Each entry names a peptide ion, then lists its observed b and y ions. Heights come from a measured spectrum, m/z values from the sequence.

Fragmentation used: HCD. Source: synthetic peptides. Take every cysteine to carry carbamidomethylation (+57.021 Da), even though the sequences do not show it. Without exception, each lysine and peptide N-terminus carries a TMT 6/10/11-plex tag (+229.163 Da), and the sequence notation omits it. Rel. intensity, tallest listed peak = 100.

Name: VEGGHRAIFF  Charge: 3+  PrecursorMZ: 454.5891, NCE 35
    166.09 = 65 [y1]
    313.15 = 12 [y2]
    329.24 = 11 [b1]
    355.20 = 4 [b5^2]
    424.23 = 4 [y7^2]
    433.25 = 99 [b6^2]
    458.28 = 13 [b2]
    468.76 = 100 [b7^2]
    515.30 = 6 [b3]
    525.31 = 74 [b8^2]
    572.32 = 8 [b4]
    598.84 = 16 [b9^2]
    653.38 = 3 [y5]
    709.38 = 3 [b5]
    865.48 = 1 [b6]

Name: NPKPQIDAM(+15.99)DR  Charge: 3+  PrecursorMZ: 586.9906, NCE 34
    175.12 = 99 [y1]
    290.15 = 8 [y2]
    344.21 = 72 [b1]
    399.77 = 92 [b3^2]
    441.27 = 2 [b2]
    481.22 = 3 [y8^2]
    508.22 = 39 [y4]
    512.32 = 20 [b5^2]
    568.86 = 14 [b6^2]
    623.25 = 6 [y5]
    626.38 = 100 [b7^2]
    659.85 = 2 [y9^2]
    661.90 = 13 [b8^2]
    708.38 = 17 [y10^2]
    735.41 = 5 [b9^2]
    792.93 = 13 [b10^2]
    798.52 = 3 [b3]
    961.44 = 8 [y8]

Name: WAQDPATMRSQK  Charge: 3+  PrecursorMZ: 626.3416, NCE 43
    374.24 = 2 [y4^2]
    376.28 = 24 [y1]
    416.25 = 36 [b1]
    439.76 = 3 [y5^2]
    487.29 = 27 [b2]
    490.28 = 2 [y6^2]
    504.33 = 13 [y2]
    525.80 = 2 [y7^2]
    574.33 = 100 [y8^2]
    591.37 = 28 [y3]
    615.35 = 16 [b3]
    643.83 = 1 [b9^2]
    730.37 = 61 [b4]
    731.39 = 24 [y11^2]
    827.42 = 2 [b5]
    878.51 = 1 [y5]
    898.46 = 3 [b6]
    999.51 = 2 [b7]
    1147.65 = 8 [y8]

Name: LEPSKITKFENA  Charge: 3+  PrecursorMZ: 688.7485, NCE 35
    204.10 = 4 [y2]
    343.25 = 46 [b1]
    472.30 = 100 [b2]
    507.32 = 17 [b5^2]
    563.87 = 17 [b6^2]
    614.39 = 9 [b7^2]
    704.93 = 7 [y8^2]
    748.45 = 3 [y9^2]
    793.02 = 3 [b8^2]
    796.97 = 98 [y10^2]
    837.47 = 9 [y5]
    861.50 = 37 [y11^2]
    931.07 = 4 [b10^2]
    938.51 = 17 [y6]
    1051.60 = 9 [y7]

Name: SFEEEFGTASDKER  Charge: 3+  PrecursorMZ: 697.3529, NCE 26
    175.12 = 50 [y1]
    317.20 = 12 [b1]
    331.21 = 100 [y3^2]
    593.31 = 25 [b3]
    620.33 = 62 [y9^2]
    684.85 = 25 [y10^2]
    722.36 = 25 [b4]
    749.37 = 12 [y11^2]
    851.40 = 50 [b5]
    958.47 = 50 [b13^2]
    1429.63 = 12 [b11]

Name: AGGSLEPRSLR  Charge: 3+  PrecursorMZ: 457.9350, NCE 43
    175.12 = 33 [y1]
    266.17 = 3 [y4^2]
    288.20 = 4 [y2]
    301.21 = 7 [b1]
    314.70 = 100 [y5^2]
    358.23 = 5 [b2]
    375.24 = 15 [y3]
    415.25 = 14 [b3]
    499.29 = 3 [b8^2]
    502.28 = 45 [b4]
    507.79 = 1 [y9^2]
    536.30 = 4 [y10^2]
    599.34 = 1 [b10^2]
    615.37 = 10 [b5]
    628.39 = 2 [y5]
    744.41 = 5 [b6]

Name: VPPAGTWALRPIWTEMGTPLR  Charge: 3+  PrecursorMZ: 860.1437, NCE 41
    175.12 = 48 [y1]
    288.20 = 2 [y2]
    329.24 = 88 [b1]
    385.26 = 18 [y3]
    426.29 = 5 [b2]
    486.30 = 2 [y4]
    543.32 = 10 [y5]
    594.38 = 4 [b4]
    639.88 = 2 [b10^2]
    650.84 = 2 [y11^2]
    651.40 = 6 [b5]
    674.37 = 34 [y6]
    728.89 = 2 [y12^2]
    752.45 = 18 [b6]
    785.43 = 5 [y13^2]
    803.41 = 8 [y7]
    820.95 = 6 [y14^2]
    837.99 = 3 [b13^2]
    904.46 = 12 [y8]
    913.99 = 12 [y15^2]
    938.53 = 4 [b7]
    953.03 = 4 [b15^2]
    964.51 = 3 [y16^2]
    993.02 = 14 [y17^2]
    1009.57 = 5 [b8]
    1028.54 = 26 [y18^2]
    1077.07 = 37 [y19^2]
    1090.54 = 18 [y9]
    1125.60 = 100 [y20^2]
    1202.66 = 4 [b20^2]
    1203.62 = 7 [y10]
    1300.67 = 80 [y11]

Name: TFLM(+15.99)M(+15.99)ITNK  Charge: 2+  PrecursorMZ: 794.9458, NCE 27
    331.22 = 50 [b1]
    376.28 = 34 [y1]
    478.29 = 34 [b2]
    490.32 = 31 [y2]
    591.37 = 100 [y3]
    629.84 = 6 [y8^2]
    704.45 = 19 [y4]
    738.41 = 19 [b4]
    851.49 = 16 [y5]
    885.44 = 6 [b5]
    998.52 = 22 [y6]
    1099.57 = 6 [b7]
    1111.61 = 6 [y7]
    1213.62 = 6 [b8]
    1258.67 = 9 [y8]

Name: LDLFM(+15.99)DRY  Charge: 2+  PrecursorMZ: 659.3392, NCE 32
    182.08 = 11 [y1]
    338.18 = 86 [y2]
    343.25 = 57 [b1]
    453.21 = 9 [y3]
    458.28 = 100 [b2]
    568.80 = 28 [b7^2]
    571.37 = 40 [b3]
    718.43 = 66 [b4]
    860.40 = 46 [y6]
    865.47 = 22 [b5]
    980.50 = 33 [b6]